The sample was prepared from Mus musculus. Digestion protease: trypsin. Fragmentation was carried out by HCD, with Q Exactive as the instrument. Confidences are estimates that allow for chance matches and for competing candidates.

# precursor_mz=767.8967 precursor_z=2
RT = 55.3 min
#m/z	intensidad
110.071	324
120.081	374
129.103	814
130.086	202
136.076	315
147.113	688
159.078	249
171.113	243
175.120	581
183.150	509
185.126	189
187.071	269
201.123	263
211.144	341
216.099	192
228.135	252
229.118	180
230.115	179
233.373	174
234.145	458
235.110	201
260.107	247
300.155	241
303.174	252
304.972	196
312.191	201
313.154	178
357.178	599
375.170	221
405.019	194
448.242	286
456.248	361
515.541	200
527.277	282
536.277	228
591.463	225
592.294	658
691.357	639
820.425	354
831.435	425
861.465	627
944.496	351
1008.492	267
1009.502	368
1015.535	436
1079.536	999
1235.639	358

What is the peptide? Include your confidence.
ADIGVAM[Oxidation]GIVGSDVSK
Chance of being right: 0.99
Also possible: none

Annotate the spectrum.
129.103	y1-18
130.086	y1-17
147.113	y1
159.078	a2
171.113	internal IG
187.071	b2
201.123	internal DI-28
228.135	internal GVA
229.118	internal DI
234.145	y2
300.155	b3
357.178	b4
375.170	internal GVAM[Oxidation]
448.242	y4
456.248	b5
527.277	b6
592.294	y6
691.357	y7
861.465	y9
1008.492	y10
1015.535	y11-64
1079.536	y11
1235.639	y13

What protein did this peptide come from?
Sodium/potassium-transporting ATPase subunit alpha-1 (Atp1a1, Q8VDN2), residues 728 to 743.

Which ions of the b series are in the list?
b2, b3, b4, b5 and b6.

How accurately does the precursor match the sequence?
m/z (calc) = 767.8927; error = +5.2 ppm.